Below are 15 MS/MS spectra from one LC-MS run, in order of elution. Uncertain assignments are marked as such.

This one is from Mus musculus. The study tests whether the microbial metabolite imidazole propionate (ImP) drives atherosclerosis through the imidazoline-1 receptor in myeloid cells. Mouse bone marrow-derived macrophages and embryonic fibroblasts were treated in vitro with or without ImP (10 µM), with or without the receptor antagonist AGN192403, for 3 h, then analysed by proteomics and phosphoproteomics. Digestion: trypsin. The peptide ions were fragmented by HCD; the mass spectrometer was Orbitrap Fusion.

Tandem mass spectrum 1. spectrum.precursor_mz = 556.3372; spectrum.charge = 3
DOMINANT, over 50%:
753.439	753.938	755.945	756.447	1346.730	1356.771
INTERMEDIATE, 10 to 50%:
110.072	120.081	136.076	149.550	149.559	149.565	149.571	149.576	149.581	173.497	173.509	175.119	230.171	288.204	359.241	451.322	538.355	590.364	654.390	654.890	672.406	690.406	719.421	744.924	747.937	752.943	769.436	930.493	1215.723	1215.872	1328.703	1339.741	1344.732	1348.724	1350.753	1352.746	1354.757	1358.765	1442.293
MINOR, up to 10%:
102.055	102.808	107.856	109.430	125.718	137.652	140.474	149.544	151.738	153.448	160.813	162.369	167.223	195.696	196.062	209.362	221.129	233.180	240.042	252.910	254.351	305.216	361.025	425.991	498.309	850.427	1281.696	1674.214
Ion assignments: 102.055 -> immonium E, 175.119 -> y1, 288.204 -> y2, 305.216 -> tag ion, 359.241 -> y3, 498.309 -> b3++, 590.364 -> b5++, 654.390 -> y6-H2O, 654.890 -> b6++, 672.406 -> y6, 690.406 -> b7++, 930.493 -> y8
Best hit: [TMTpro]-K[TMTpro]EELAEALR
Assignment confidence: strong, 90%
Other possibilities: none in contention
Mods: a TMTpro tag on the N-terminus and a TMTpro tag on K1 | Protein's organism: Mus musculus

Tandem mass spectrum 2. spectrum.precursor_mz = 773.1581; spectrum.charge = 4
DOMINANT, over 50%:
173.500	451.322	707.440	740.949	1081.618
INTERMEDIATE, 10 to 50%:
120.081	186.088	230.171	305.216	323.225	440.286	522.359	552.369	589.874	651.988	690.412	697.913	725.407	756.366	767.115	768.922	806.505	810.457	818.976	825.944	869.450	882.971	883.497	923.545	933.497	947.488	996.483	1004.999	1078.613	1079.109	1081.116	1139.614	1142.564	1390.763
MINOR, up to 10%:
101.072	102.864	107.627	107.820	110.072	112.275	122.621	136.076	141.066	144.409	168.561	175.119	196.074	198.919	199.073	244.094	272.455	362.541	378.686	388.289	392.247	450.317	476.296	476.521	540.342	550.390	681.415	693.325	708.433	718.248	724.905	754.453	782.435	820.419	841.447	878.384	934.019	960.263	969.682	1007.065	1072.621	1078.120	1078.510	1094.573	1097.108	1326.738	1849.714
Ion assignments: 101.072 -> immonium Q, 120.081 -> immonium F, 136.076 -> immonium Y, 305.216 -> tag ion, 451.322 -> y1, 522.359 -> y2, 690.412 -> y4-NH3, 707.440 -> y4, 725.407 -> b10++, 768.922 -> b11++, 806.505 -> y5, 825.944 -> b12++, 882.971 -> b13++, 947.488 -> b14++, 996.483 -> b15-NH3++, 1004.999 -> b15++, 1142.564 -> b17++
Best hit: [TMTpro]-TSRPENAIIYSNNEDFQVGQAK[TMTpro]
Assignment confidence: strong, 90%
Other possibilities: none in contention
Mods: a TMTpro tag on the N-terminus and a TMTpro tag on K22 | Protein's organism: Mus musculus

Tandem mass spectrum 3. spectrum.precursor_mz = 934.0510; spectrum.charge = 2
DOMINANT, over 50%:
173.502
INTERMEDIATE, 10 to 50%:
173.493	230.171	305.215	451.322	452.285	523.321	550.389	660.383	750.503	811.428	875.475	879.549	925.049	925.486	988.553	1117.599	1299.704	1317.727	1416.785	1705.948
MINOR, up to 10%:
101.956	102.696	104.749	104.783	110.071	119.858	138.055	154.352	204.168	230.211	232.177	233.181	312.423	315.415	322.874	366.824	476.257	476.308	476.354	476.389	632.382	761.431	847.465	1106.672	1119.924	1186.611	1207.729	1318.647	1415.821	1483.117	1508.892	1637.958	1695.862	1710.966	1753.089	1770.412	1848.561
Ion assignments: 110.071 -> immonium H, 305.215 -> tag ion, 451.322 -> y1, 452.285 -> b1, 523.321 -> b2, 550.389 -> y2, 632.382 -> a3, 660.383 -> b3, 750.503 -> y4, 761.431 -> b4, 875.475 -> b5, 879.549 -> y5, 925.049 -> p-H2O++, 988.553 -> b6, 1106.672 -> y7, 1117.599 -> b7, 1186.611 -> b8-H2O, 1207.729 -> y8, 1299.704 -> b9-H2O, 1317.727 -> b9, 1415.821 -> y10, 1416.785 -> b10
Best hit: [TMTpro]-FAHTNIESLVK[TMTpro]
Assignment confidence: very strong, 99%
Other possibilities: none in contention
Mods: a TMTpro tag on the N-terminus and a TMTpro tag on K11 | Protein's organism: Mus musculus

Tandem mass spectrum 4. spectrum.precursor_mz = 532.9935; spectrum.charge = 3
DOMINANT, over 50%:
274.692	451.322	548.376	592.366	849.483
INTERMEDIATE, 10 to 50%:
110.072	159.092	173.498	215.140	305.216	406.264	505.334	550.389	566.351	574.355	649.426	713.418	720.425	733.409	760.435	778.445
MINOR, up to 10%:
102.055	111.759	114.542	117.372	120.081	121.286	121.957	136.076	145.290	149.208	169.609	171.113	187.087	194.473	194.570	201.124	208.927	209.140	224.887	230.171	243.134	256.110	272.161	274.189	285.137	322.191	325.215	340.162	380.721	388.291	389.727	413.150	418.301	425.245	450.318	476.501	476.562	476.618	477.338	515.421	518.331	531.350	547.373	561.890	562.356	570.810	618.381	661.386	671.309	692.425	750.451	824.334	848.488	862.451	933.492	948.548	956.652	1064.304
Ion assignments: 159.092 -> immonium W, 171.113 -> int AV, 201.124 -> int VT, 272.161 -> int AVT, 274.692 -> y2++, 305.216 -> tag ion, 325.215 -> y3++, 406.264 -> b1, 451.322 -> y1, 477.338 -> a2, 505.334 -> b2, 531.350 -> y2-NH3, 548.376 -> y2, 574.355 -> b3-H2O, 592.366 -> b3, 649.426 -> y3, 750.451 -> a4, 760.435 -> b4-H2O, 778.445 -> b4, 849.483 -> b5, 948.548 -> b6
Best hit: [TMTpro]-TVSWAVTPK[TMTpro]
Assignment confidence: very strong, 99%
Other possibilities: none in contention
Mods: a TMTpro tag on the N-terminus and a TMTpro tag on K9

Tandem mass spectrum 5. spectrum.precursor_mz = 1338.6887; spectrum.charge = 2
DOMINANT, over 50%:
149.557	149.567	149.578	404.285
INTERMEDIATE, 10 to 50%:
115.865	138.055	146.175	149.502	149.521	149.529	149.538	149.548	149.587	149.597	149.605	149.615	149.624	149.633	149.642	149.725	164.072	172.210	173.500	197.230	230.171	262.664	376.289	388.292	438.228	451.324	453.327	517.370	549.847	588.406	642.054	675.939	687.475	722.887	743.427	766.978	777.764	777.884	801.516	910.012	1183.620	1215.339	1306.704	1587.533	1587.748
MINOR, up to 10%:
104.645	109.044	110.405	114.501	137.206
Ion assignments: 376.289 -> a1, 404.285 -> b1, 451.324 -> y1, 517.370 -> b2, 588.406 -> b3, 687.475 -> b4, 743.427 -> y3, 801.516 -> b5, 1183.620 -> y7-CH4SO
Best hit: [TMTpro]-VLAVNQENEQLM[Oxidation]EDYEK[TMTpro]
Assignment confidence: strong, 90%
Other possibilities: none in contention
Mods: a TMTpro tag on the N-terminus, oxidation on M12 and a TMTpro tag on K17 | Protein's organism: Mus musculus

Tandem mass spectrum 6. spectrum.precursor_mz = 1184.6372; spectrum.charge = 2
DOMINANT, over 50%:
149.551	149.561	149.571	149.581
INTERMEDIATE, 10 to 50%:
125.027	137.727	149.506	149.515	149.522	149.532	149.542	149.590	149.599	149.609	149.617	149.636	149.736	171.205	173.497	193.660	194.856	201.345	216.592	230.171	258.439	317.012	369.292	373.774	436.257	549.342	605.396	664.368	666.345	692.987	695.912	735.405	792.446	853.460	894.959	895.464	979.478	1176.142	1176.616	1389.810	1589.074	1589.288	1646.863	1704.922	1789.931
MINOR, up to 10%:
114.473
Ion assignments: 436.257 -> b1, 549.342 -> b2, 664.368 -> b3, 735.405 -> b4, 792.446 -> y4, 894.959 -> b14++, 895.464 -> b14++ isotope, 979.478 -> b6, 1389.810 -> y10, 1704.922 -> y13
Best hit: [TMTpro]-MLDAEDIVGTARPDEK[TMTpro]
Assignment confidence: strong, 90%
Other possibilities: none in contention
Mods: a TMTpro tag on the N-terminus and a TMTpro tag on K16 | Protein's organism: Mus musculus

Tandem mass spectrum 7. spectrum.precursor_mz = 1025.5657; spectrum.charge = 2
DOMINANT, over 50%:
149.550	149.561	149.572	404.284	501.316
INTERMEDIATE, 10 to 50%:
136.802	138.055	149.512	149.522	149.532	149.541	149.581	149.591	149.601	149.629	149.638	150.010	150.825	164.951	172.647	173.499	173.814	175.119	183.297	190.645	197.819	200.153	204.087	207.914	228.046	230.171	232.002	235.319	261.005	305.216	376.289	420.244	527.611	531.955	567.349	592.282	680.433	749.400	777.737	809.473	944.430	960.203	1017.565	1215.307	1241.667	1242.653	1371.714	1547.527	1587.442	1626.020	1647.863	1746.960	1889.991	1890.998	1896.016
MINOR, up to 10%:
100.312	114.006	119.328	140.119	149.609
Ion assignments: 175.119 -> y1, 305.216 -> tag ion, 376.289 -> a1, 404.284 -> b1, 501.316 -> y4, 567.349 -> b2, 680.433 -> b3, 809.473 -> b4, 1241.667 -> y11
Best hit: [TMTpro]-VYLEQNLAAQDNVLR
Assignment confidence: strong, 90%
Other possibilities: none in contention
Mods: a TMTpro tag on the N-terminus | Protein's organism: Mus musculus

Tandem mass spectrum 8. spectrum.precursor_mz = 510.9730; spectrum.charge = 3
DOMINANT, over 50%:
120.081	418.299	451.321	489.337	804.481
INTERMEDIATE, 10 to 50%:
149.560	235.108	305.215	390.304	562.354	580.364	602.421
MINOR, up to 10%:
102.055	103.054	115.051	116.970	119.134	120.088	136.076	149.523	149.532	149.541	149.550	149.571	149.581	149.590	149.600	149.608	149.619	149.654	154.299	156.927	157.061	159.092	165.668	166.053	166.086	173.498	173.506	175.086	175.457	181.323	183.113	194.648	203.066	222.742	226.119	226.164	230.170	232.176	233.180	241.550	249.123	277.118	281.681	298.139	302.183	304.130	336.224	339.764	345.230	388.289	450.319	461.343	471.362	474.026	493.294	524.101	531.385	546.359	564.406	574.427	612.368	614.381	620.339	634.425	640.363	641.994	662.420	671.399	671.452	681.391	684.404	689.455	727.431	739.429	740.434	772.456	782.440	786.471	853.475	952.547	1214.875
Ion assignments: 102.055 -> immonium E, 120.081 -> immonium F, 203.066 -> int SD, 226.164 -> y1++, 249.123 -> int FE-CO, 277.118 -> int FE, 281.681 -> y2-H2O++, 305.215 -> tag ion, 390.304 -> a1, 418.299 -> b1, 451.321 -> y1, 461.343 -> a2, 489.337 -> b2, 562.354 -> y2-H2O, 574.427 -> a3, 580.364 -> y2, 602.421 -> b3, 689.455 -> b4, 727.431 -> y3, 786.471 -> b5-H2O, 804.481 -> b5
Best hit: [TMTpro]-LALSDFEK[TMTpro]
Assignment confidence: very strong, 99%
Other possibilities: none in contention
Mods: a TMTpro tag on the N-terminus and a TMTpro tag on K8 | Protein's organism: Mus musculus

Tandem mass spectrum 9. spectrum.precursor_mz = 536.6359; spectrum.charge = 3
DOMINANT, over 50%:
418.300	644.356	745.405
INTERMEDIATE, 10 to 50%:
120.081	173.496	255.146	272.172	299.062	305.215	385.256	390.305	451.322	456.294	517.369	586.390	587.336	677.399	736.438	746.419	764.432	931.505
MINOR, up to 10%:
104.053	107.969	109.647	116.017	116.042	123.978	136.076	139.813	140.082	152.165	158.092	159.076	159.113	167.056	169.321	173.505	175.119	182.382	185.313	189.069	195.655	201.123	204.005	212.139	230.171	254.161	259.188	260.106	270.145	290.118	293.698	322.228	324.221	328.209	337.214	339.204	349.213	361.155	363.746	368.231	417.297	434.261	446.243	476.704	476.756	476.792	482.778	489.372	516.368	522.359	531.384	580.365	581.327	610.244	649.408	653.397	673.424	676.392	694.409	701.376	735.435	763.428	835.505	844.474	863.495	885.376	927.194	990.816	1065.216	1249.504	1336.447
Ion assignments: 104.053 -> immonium M, 158.092 -> y1-NH3, 159.076 -> int TG, 175.119 -> y1, 189.069 -> int GM, 201.123 -> int VT, 254.161 -> y2-H2O, 255.146 -> y2-NH3, 260.106 -> int VC[Carbamidomethyl], 272.172 -> y2, 290.118 -> int TGM, 305.215 -> tag ion, 361.155 -> int TGMA, 368.231 -> y3-NH3, 385.256 -> y3, 390.305 -> a1, 418.300 -> b1, 456.294 -> y4, 489.372 -> a2, 517.369 -> b2, 587.336 -> y5, 644.356 -> y6, 649.408 -> a3, 677.399 -> b3, 736.438 -> a4, 745.405 -> y7, 746.419 -> b4-H2O, 764.432 -> b4, 835.505 -> a5, 844.474 -> y8, 863.495 -> b5, 931.505 -> y9
Best hit: [TMTpro]-LVC[Carbamidomethyl]SVTGMALPR
Assignment confidence: very strong, 99%
Other possibilities: none in contention
Mods: a TMTpro tag on the N-terminus and carbamidomethylation on C3 | Protein's organism: Mus musculus

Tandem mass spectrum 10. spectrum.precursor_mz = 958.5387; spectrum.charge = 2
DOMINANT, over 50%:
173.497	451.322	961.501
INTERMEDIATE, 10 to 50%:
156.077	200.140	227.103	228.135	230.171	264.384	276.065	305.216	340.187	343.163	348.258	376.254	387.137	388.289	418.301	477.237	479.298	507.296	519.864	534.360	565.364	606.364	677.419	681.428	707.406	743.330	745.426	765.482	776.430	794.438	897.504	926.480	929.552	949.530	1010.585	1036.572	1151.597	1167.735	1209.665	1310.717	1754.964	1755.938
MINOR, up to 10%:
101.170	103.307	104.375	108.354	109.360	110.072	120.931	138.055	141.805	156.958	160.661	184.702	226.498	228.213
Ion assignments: 305.216 -> tag ion, 348.258 -> a1, 376.254 -> b1, 451.322 -> y1, 479.298 -> a2, 507.296 -> b2, 565.364 -> y2, 606.364 -> b3, 707.406 -> b4, 765.482 -> y4, 776.430 -> b5-H2O, 794.438 -> b5, 949.530 -> p-H2O++, 1036.572 -> b7, 1151.597 -> b8, 1209.665 -> y8, 1310.717 -> y9
Best hit: [TMTpro]-AMVTSLEDSLNK[TMTpro]
Assignment confidence: very strong, 99%
Other possibilities: none in contention
Mods: a TMTpro tag on the N-terminus and a TMTpro tag on K12 | Protein's organism: Mus musculus

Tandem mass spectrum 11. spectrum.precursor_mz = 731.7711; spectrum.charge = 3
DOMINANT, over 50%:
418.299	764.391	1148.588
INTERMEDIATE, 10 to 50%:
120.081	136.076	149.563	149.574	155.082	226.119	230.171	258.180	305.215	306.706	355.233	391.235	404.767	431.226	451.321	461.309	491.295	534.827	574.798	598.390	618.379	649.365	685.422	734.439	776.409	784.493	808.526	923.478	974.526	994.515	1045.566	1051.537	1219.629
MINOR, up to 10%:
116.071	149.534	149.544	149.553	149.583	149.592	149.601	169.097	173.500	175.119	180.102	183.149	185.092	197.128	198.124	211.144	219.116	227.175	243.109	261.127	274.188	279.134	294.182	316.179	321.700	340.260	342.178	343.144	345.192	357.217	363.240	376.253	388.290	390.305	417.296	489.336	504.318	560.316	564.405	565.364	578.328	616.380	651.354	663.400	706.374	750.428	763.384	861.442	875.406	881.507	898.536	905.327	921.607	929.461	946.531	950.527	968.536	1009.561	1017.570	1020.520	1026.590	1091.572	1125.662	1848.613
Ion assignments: 120.081 -> immonium F, 305.215 -> tag ion, 390.305 -> a1, 418.299 -> b1, 451.321 -> y1, 598.390 -> y2, 685.422 -> y3, 784.493 -> y4, 808.526 -> b5, 881.507 -> y5-NH3, 898.536 -> y5, 921.607 -> b6, 1009.561 -> y6-NH3, 1026.590 -> y6, 1125.662 -> y7
Best hit: [TMTpro]-IPPPVIM[Oxidation]VQNVSFK[TMTpro]
Assignment confidence: very strong, 99%
Other possibilities: none in contention
Mods: a TMTpro tag on the N-terminus, oxidation on M7 and a TMTpro tag on K14 | Protein's organism: Mus musculus
Likely interfering peptide: [TMTpro]-WSADPLAPGAFC[Carbamidomethyl]TQIVR (3+, m/z 731.72): 175.119 -> y1, 274.188 -> y2, 578.328 -> b2, 616.380 -> y5, 649.365 -> b3, 764.391 -> b4, 776.409 -> y6, 861.442 -> b5, 923.478 -> y7, 974.526 -> b6, 994.515 -> y8, 1045.566 -> b7, 1051.537 -> y9, 1148.588 -> y10, 1219.629 -> y11

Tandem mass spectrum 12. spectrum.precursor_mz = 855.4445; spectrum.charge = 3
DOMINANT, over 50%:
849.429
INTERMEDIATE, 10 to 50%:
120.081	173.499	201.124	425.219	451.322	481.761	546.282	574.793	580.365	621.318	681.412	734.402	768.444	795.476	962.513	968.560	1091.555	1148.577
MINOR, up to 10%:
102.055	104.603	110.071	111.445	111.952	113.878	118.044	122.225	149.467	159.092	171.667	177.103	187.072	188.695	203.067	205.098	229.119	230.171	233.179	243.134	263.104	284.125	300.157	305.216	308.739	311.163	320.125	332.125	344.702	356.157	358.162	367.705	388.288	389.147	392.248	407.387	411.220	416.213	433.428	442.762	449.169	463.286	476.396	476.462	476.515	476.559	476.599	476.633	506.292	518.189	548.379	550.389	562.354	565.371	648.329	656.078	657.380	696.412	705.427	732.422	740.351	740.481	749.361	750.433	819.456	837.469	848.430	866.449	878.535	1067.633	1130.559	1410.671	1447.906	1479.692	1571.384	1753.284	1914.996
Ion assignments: 102.055 -> immonium E, 120.081 -> immonium F, 177.103 -> int GF-CO, 187.072 -> int EG, 201.124 -> int IS, 203.067 -> int DS, 205.098 -> int GF, 229.119 -> int DI, 243.134 -> int LE, 263.104 -> int FD, 300.157 -> int LEG, 305.216 -> tag ion, 320.125 -> int GFD, 358.162 -> int DLE, 392.248 -> b1, 449.169 -> int EGFD, 451.322 -> y1, 506.292 -> b2, 562.354 -> y2-H2O, 580.365 -> y2, 621.318 -> b3, 681.412 -> y3, 734.402 -> b4, 750.433 -> y4-H2O, 768.444 -> y4, 837.469 -> y5-H2O, 849.429 -> b5, 962.513 -> b6, 968.560 -> y6, 1067.633 -> y7, 1091.555 -> b7, 1130.559 -> b8-H2O, 1148.577 -> b8, 1410.671 -> b10, 1479.692 -> b11-H2O
Best hit: [TMTpro]-SNDIDLEGFDSVISSTEK[TMTpro]
Assignment confidence: very strong, 99%
Other possibilities: none in contention
Mods: a TMTpro tag on the N-terminus and a TMTpro tag on K18 | Protein's organism: Mus musculus

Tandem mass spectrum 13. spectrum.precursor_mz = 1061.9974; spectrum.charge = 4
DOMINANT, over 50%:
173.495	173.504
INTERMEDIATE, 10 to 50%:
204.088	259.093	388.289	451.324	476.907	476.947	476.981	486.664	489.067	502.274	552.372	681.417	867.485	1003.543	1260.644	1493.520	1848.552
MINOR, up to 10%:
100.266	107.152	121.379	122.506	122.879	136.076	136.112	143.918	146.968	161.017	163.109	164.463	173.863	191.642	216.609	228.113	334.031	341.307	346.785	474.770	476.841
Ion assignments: 451.324 -> y1, 502.274 -> b6++, 552.372 -> y2, 681.417 -> y3, 867.485 -> y5, 1003.543 -> b6, 1260.644 -> b8
Best hit: [Acetyl]-ADIDNK[TMTpro]EQSELDQDLEDVEEVEEEETGEETK[TMTpro]
Assignment confidence: weak, 60%
Other possibilities: something else (weak, 40%)

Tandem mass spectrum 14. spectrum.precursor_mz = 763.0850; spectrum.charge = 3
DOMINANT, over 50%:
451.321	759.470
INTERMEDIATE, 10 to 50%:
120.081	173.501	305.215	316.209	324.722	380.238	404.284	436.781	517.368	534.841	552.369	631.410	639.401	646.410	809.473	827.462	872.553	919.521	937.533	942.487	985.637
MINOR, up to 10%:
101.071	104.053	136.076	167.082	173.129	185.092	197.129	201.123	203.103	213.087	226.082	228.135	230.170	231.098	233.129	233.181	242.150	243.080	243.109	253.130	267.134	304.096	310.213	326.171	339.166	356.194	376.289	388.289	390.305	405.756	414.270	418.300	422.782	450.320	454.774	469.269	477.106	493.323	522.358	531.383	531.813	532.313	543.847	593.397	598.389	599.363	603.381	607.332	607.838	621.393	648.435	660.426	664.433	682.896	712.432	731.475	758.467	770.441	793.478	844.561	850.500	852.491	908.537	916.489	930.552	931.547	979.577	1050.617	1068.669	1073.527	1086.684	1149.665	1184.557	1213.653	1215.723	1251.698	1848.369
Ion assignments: 101.071 -> immonium Q, 120.081 -> immonium F, 228.135 -> int LGG, 242.150 -> int IAG, 243.109 -> int GGQ, 305.215 -> tag ion, 356.194 -> int LGGQ, 376.289 -> a1, 404.284 -> b1, 451.321 -> y1, 517.368 -> b2, 631.410 -> b4, 731.475 -> a5, 759.470 -> b5, 942.487 -> y15++
Best hit: [TMTpro]-VLGGQEPDTSIAGFC[Carbamidomethyl]K[TMTpro]
Assignment confidence: moderate, 75%
Other possibilities: something else (very weak, 25%)
Likely interfering peptide: [TMTpro]-VINQILTEMDGMSTK[TMTpro] (3+, m/z 763.42): 552.369 -> y2, 639.401 -> y3, 770.441 -> y4, 827.462 -> y5, 872.553 -> b5, 985.637 -> b6, 1073.527 -> y7, 1086.684 -> b7, 1215.723 -> b8

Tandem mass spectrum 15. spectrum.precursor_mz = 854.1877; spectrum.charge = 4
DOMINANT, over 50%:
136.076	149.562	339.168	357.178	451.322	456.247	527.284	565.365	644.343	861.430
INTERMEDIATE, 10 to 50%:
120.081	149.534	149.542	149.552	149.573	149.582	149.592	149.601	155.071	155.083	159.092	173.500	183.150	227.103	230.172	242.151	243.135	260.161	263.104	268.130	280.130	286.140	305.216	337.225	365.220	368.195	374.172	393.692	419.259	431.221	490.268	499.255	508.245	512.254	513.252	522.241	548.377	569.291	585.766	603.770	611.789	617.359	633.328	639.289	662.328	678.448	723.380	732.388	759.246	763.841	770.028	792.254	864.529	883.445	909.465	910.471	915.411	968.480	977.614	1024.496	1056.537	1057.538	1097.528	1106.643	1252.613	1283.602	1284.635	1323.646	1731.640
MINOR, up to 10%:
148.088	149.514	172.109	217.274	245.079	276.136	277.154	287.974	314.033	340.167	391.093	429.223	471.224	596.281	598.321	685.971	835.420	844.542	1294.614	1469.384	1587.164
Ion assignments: 159.092 -> immonium W, 242.151 -> int AVA, 268.130 -> b3-H2O, 286.140 -> b3, 305.216 -> tag ion, 339.168 -> b4-H2O, 357.178 -> b4, 368.195 -> int PGAAA, 451.322 -> y1, 456.247 -> b5, 527.284 -> b6, 565.365 -> y2, 598.321 -> b7, 678.448 -> y3, 864.529 -> y4, 977.614 -> y5
Best hit: [Acetyl]-AATAVAAGTGSPAGTESAEGGPGAAAALELWLNK[TMTpro]
Assignment confidence: strong, 90%
Other possibilities: none in contention
Mods: acetylation on the N-terminus and a TMTpro tag on K34 | Protein's organism: Mus musculus